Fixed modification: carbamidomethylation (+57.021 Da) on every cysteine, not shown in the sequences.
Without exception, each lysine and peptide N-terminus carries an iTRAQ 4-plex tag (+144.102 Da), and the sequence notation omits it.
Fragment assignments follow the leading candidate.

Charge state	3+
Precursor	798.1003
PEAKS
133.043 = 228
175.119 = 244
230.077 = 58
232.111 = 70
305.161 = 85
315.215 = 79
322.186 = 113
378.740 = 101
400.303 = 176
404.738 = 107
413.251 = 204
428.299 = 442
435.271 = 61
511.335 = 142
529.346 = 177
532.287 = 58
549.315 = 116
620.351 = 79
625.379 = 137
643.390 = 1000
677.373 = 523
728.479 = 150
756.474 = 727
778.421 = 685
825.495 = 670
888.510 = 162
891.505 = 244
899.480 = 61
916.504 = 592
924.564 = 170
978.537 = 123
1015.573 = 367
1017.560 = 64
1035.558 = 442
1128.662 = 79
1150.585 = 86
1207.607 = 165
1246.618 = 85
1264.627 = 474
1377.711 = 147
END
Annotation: 175.119 y1, 322.186 y2, 435.271 y3, 549.315 y4, 620.351 y5, 677.373 y6, 778.421 y7, 891.505 y8, 978.537 y9, 1035.558 y10, 1150.585 y11, 1207.607 y12, 1264.627 y13, 1377.711 y14, 315.215 b2, 428.299 b3, 529.346 b4, 643.390 b5, 756.474 b6, 916.504 b7, 1015.573 b8, 1128.662 b9, 305.161 y2-17, 532.287 y4-17, 1246.618 y13-18, 511.335 b4-18, 625.379 b5-18, 899.480 b7-17, 400.303 a3, 728.479 a6, 888.510 a7, 230.077 internal GGD, 133.043 imm. C(cam)
Possible peptides:
1) LGITNLCVIGGDGSLTGANLFR | 99%
Mods: only the fixed ones
Formula: C101[13C]3H174N29[15N]O32S
Theoretical neutral mass: 2391.2702 Da
Mass error: +3.7 ppm
Explained intensity: 86%
Cleavages seen: 20 of 21
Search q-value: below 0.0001
Protein: ATP-dependent 6-phosphofructokinase, platelet type (Pfkp, Q9WUA3)

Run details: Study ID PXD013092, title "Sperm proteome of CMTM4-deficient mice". The sample material stems from Mus musculus. Sample details: material: sperm; itraq mix: Cmtm4 knockout and wild type. The digestion used trypsin. The mass spectrometer was Q Exactive.